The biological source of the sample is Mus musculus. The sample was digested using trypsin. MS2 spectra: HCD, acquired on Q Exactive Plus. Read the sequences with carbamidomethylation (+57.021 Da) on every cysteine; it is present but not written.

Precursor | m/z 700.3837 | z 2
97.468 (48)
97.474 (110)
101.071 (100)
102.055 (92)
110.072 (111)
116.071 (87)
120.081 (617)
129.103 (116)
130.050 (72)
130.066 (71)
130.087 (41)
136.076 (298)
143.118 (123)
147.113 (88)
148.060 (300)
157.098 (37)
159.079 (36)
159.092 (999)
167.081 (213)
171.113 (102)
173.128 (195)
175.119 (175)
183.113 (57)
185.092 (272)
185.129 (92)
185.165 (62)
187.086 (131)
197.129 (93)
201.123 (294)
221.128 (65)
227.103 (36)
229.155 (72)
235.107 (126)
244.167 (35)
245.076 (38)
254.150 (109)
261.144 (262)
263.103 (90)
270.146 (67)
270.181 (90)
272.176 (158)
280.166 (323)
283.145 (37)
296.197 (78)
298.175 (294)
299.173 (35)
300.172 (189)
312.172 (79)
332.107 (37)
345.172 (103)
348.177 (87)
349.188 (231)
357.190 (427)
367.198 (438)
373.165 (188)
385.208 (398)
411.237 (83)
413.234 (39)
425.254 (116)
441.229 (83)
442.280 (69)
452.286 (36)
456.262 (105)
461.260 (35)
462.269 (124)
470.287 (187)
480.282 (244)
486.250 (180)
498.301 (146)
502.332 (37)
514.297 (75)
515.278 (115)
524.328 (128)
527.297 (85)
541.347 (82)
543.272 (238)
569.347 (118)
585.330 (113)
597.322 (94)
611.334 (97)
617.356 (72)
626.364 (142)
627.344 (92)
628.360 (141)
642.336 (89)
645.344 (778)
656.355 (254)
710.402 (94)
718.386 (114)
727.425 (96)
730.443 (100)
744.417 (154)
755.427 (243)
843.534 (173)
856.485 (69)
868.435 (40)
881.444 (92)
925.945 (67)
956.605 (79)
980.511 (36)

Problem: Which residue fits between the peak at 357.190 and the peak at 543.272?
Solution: For a gap of 186.082, the match is tryptophan (W), with residue mass 186.079.

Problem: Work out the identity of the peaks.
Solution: 148.060 = y1 +E, 261.144 = y2 +L, 348.177 = y3 +S, 461.260 = y4 +L, 645.344 = y6 +PS, 744.417 = y7 +V, 171.113 = b2 +GL, 357.190 = b3 +W, 543.272 = b4 +W, 656.355 = b5 +L, 755.427 = b6 +V, 130.050 = y1-H2O, 143.118 = a2, 515.278 = a4, 628.360 = a5, 727.425 = a6, 280.166 = internal PSL-H2O, 298.175 = internal PSL, 385.208 = internal PSLS, 486.250 = internal LWW, 102.055 = imm E, 159.092 = imm W

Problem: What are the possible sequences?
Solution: GLWWLVPSLSLE
Estimated confidence: 99%
Lower-ranked matches: none in contention

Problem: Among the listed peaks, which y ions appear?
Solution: y1, y2, y3, y4, y6 and y7.

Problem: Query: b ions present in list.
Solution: b2, b3, b4, b5 and b6.

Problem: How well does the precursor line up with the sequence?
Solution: Since the calculated m/z is 700.3846, the error works out to -1.3 ppm.

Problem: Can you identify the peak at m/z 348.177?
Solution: m/z 348.177: y3, the last 3 residues (SLE), charge 1+.